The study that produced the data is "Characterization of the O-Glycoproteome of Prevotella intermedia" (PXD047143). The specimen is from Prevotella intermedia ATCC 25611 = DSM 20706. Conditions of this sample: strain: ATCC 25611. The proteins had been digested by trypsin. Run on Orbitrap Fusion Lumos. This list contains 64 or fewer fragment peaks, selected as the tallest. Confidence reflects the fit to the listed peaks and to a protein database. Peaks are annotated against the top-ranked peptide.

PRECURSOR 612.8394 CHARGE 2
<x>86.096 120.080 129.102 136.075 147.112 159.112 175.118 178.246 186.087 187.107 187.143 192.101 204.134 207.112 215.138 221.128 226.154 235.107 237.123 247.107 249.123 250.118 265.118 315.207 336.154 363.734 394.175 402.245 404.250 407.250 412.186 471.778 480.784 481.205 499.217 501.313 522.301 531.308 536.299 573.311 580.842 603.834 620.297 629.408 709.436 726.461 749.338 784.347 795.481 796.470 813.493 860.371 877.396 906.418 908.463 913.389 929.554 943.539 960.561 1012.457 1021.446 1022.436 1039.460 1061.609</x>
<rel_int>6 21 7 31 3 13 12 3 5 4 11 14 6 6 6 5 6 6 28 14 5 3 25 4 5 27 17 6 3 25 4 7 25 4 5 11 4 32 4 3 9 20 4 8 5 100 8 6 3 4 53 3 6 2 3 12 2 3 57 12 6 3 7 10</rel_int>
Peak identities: 726.461 y6 | 960.561 y8 | 813.493 y7 | 531.308 y9++ | 136.075 Y immonium | 237.123 a2 | 363.734 y6++ | 407.250 y7++ | 265.118 b2 | 480.784 y8++ | 120.080 F immonium | 603.834 prec-H2O++ | 394.175 b3-H2O | 247.107 b2-H2O | 175.118 y1 | 501.313 y4 | 1061.609 y9 | 629.408 y5 | 471.778 y8-H2O++ | 235.107 int FS | 207.112 int FS-CO | 226.154 int PK | 402.245 y3 | 86.096 L/I immonium | 709.436 y6-NH3 | 499.217 b4 | 249.123 int TF | 221.128 int TF-CO | 336.154 int TFS | 522.301 y9-H2O++ | 315.207 y5++ | 481.205 b4-H2O | 412.186 b3 | 796.470 y7-NH3 | 943.539 y8-NH3 | 795.481 y7-H2O
Peptide call: YTFSPKVNLR
Estimated confidence: secure
PTMs: none
Calculated mass: 1223.6663 Da
Precursor mass error: -1.6 ppm
Matched intensity: 78%
Bond coverage: 8 of 9
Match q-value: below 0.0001
Precursor neutral mass: 1223.664 Da
Stretches of unproven order: N8-L9